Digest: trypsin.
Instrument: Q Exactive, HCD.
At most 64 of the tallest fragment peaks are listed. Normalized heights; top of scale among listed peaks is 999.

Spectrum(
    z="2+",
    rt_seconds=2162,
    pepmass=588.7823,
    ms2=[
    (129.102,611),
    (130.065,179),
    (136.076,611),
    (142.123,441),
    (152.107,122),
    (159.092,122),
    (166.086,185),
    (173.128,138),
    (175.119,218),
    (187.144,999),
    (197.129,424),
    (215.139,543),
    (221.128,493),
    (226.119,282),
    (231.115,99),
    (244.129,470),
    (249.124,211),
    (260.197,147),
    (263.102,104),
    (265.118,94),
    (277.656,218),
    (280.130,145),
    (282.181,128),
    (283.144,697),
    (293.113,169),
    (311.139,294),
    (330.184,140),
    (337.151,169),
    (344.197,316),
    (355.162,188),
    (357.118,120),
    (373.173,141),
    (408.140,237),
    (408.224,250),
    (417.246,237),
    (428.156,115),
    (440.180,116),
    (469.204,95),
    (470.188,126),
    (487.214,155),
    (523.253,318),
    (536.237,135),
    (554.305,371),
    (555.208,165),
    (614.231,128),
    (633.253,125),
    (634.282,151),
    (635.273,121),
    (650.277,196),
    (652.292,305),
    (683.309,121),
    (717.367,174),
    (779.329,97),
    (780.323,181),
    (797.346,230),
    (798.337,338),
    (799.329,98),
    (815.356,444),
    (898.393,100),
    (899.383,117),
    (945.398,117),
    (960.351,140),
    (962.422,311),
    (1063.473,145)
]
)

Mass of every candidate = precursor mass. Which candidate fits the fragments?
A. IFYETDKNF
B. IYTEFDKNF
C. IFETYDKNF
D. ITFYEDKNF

D. The b and y ion matches total 5 for A, 5 for B, 5 for C and 9 for D.

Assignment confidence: near certain
Ions assigned: 166.086 y(1), 280.130 y(2), 408.224 y(3), 523.253 y(4), 652.292 y(5), 815.356 y(6), 962.422 y(7), 1063.473 y(8), 215.139 b(2), 263.102 y(2)-17, 634.282 y(5)-18, 635.273 y(5)-17, 797.346 y(6)-18, 798.337 y(6)-17, 945.398 y(7)-17, 197.129 b(2)-18, 344.197 b(3)-18, 187.144 a(2), 355.162 int EDK-18, 373.173 int EDK, 408.140 int YED, 440.180 int FYE, 487.214 int EDKN, 536.237 int YEDK, 555.208 int FYED, 136.076 immonium Y